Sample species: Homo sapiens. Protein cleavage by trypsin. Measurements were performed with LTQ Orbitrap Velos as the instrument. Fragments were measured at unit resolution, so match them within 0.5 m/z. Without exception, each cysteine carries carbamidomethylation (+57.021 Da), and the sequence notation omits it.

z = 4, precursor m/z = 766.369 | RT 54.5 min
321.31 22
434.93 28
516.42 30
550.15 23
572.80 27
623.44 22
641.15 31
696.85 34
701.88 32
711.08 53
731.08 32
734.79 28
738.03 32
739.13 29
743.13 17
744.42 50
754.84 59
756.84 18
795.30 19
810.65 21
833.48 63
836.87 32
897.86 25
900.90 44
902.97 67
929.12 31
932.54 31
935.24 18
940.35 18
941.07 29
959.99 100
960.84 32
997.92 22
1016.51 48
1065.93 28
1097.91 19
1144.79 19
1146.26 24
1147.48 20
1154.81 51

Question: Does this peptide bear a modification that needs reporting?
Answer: No, there is none to report.

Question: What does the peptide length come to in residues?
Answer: The peptide is 24 residues long.

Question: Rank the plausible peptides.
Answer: AREHFINYLTQCHCYHVAEFELPK - 0.99

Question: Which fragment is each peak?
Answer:
  321.31 b(5)²⁺
  434.93 b(7)²⁺
  516.42 b(8)²⁺
  572.80 b(9)²⁺
  623.44 b(10)²⁺ or b(5)-H2O
  641.15 b(5)
  696.85 y(11)²⁺
  711.08 b(16)³⁺
  744.42 b(17)³⁺ or y(6)-H2O
  756.84 y(12)-NH3²⁺ or y(12)-H2O²⁺
  833.48 y(7)
  902.97 y(21)³⁺ or b(21)³⁺
  932.54 y(8)
  959.99 y(15)²⁺
  997.92 b(15)²⁺ or y(23)³⁺
  1016.51 y(16)²⁺
  1065.93 b(16)²⁺
  1097.91 y(17)²⁺
  1144.79 b(9)
  1146.26 y(18)-H2O²⁺
  1154.81 y(18)²⁺

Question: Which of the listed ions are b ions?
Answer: b5, b7, b8, b9 and b16.

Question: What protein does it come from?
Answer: Immunoglobulin-binding protein 1 (IGBP1, P78318), residues 105 to 128.

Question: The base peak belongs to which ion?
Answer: The m/z 959.99 peak is y(15)²⁺, meaning the last 15 residues (TQCHCYHVAEFELPK), charge 2+.